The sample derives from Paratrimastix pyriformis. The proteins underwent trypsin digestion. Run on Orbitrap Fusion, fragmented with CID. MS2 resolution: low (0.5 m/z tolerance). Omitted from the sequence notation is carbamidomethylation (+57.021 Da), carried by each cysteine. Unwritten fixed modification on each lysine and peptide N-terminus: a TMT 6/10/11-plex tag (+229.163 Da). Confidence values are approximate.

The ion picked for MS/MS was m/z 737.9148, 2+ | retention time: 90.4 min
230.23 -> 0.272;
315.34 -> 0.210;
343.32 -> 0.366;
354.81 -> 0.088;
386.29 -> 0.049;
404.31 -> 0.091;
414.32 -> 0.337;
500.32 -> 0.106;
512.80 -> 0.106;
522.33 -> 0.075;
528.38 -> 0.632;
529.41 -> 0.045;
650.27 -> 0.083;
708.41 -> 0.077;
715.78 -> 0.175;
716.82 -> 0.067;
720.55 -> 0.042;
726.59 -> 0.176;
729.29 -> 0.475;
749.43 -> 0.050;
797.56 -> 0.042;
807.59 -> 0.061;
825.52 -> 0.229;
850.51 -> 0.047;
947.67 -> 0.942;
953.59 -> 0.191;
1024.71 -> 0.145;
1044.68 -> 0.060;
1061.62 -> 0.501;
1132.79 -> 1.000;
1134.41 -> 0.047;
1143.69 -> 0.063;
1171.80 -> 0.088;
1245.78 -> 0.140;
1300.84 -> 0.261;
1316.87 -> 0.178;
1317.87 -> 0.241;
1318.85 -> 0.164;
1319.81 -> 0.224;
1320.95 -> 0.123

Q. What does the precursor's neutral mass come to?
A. Using (m/z − 1.00728) × 2, the mass is 1473.815 Da.

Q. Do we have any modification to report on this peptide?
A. None to report.

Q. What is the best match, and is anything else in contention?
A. IANPTVQAFER
Confidence in the match: secure
Alternative assignments: n/a

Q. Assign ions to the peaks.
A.
315.34,a1
343.32,b1
386.29,a2
414.32,b2
500.32,a3
522.33,y4
528.38,b3
529.41,b3 iso1
650.27,y5
708.41,b5-H2O
726.59,b5
729.29,parent-H2O++
749.43,y6
797.56,a6
807.59,b6-H2O
825.52,b6
850.51,y7
947.67,y8
953.59,b7
1024.71,b8
1044.68,y9-NH3
1061.62,y9
1132.79,y10
1143.69,a9
1171.80,b9
1300.84,b10

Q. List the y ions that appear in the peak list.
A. y4, y5, y6, y7, y8, y9 and y10.

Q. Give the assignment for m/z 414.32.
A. The ion b2 accounts for m/z 414.32: the first 2 residues (IA), charge 1+.